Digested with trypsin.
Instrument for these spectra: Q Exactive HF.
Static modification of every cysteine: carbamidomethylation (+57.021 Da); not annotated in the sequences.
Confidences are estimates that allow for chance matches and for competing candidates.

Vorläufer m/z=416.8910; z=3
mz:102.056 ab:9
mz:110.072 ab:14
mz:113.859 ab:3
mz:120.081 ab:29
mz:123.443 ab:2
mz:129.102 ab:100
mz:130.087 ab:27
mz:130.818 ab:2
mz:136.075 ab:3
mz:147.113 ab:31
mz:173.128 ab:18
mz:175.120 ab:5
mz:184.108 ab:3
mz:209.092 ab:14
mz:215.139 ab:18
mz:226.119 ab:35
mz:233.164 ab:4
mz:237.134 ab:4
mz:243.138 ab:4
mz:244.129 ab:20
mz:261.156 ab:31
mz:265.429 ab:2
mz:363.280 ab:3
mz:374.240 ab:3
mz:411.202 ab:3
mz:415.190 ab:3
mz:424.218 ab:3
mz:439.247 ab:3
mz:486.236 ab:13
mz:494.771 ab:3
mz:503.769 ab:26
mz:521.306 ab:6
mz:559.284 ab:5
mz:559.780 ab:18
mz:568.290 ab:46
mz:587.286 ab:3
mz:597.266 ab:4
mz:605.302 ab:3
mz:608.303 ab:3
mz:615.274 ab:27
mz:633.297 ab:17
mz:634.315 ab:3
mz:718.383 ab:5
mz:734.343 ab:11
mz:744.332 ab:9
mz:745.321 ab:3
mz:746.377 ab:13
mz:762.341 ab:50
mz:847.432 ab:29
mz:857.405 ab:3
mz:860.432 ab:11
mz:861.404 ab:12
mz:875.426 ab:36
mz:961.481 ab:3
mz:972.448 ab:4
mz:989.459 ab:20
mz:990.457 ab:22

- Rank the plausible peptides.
  IEERAEFLNK - 99%

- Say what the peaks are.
  * 147.113 = y1 +K
* 261.156 = y2 +N
* 374.240 = y3 +L
* 521.306 = y4 +F
* 439.247 = y7^2 +RAE
* 503.769 = y8^2 +E
* 568.290 = y9^2 +E
* 875.426 = b7
* 129.102 = y1-H2O
* 130.087 = y1-NH3
* 244.129 = y2-NH3
* 559.284 = y9-H2O^2
* 559.780 = y9-NH3^2
* 215.139 = a2
* 847.432 = a7
* 102.056 = immonium E
* 120.081 = immonium F

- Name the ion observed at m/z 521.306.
  The peak at m/z 521.306 is y4: the last 4 residues (FLNK), charge 1+.